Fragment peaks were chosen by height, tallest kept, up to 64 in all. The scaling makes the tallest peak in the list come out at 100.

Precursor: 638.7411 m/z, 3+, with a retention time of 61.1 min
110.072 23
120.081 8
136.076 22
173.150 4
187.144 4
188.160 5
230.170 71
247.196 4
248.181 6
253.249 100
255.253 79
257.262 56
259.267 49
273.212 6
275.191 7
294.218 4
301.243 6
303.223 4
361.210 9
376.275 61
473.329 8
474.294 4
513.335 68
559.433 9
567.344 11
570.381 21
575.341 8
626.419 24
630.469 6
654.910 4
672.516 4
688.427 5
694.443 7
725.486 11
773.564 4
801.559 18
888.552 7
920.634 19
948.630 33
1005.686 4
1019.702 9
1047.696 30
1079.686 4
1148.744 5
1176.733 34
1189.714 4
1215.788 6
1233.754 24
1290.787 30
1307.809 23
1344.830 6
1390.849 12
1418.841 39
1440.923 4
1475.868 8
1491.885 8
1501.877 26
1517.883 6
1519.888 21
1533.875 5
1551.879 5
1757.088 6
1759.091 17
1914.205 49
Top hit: (tmt)-MLTLLGK(tmt)EPPK(tmt)
Assignment confidence: 90%
Modified residues: a TMT 6/10/11-plex tag on the N-terminus, a TMT 6/10/11-plex tag on K7 and a TMT 6/10/11-plex tag on K11; Chemical formula: C80[13C]12H159N16[15N]3O21S; Calculated mass: 1913.1992 Da; Backbone bonds with an ion: 8 of 10; Protein: Reticulon-like protein (KIW84_024830, A0A9D5B868); Species: Pisum sativum; Residues whose order the peaks leave open: L5-K7
Ion assignments:
376.275,y1
473.329,y2
570.381,y3
1440.923,y9
361.210,b1
474.294,b2
575.341,b3
688.427,b4
1215.788,b7
1344.830,b8
1914.205,parent
230.170,intact tag

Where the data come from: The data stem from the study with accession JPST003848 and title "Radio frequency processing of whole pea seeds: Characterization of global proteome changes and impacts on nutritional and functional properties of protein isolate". Sample: Lathyrus oleraceus subsp. oleraceus. The sample: material: seed protein isolate. Protein digestion was performed with trypsin. The instrument in this experiment was Q Exactive.